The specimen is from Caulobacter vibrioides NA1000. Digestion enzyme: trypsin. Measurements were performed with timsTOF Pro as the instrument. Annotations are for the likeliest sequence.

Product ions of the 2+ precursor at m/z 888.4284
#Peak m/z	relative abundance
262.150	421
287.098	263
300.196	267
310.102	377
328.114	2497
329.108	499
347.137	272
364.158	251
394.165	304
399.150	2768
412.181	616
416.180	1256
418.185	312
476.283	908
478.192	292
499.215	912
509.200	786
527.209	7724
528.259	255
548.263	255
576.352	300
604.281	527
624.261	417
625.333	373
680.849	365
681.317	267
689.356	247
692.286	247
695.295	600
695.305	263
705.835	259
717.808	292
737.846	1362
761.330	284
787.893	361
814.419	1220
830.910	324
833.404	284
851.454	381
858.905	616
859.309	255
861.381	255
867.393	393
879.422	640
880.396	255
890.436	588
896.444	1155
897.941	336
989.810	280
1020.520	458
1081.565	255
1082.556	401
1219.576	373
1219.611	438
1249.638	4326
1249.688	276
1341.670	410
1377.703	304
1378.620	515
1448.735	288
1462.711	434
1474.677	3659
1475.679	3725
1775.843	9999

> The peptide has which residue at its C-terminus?
It is arginine (R).

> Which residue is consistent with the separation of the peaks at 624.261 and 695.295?
Observed 71.034, residue mass 71.037, matched to alanine (A).

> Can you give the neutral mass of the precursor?
Take the m/z, subtract 1.00728, multiply what remains by 2, and you get 1774.842 Da.

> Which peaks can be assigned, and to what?
262.150	y2
476.283	y4
851.454	y7
1249.638	y11
1377.703	y12
689.356	y12++
1448.735	y13
830.910	y15++
328.114	b3
399.150	b4
527.209	b5
624.261	b6
695.295	b7
310.102	b3-H2O
509.200	b5-H2O
499.215	a5
879.422	parent-H2O++
1775.843	parent
412.181	int. PDAQ

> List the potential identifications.
DPDAQPAETEFVTISR
Certainty: confident, 99%
Alternative assignments: n/a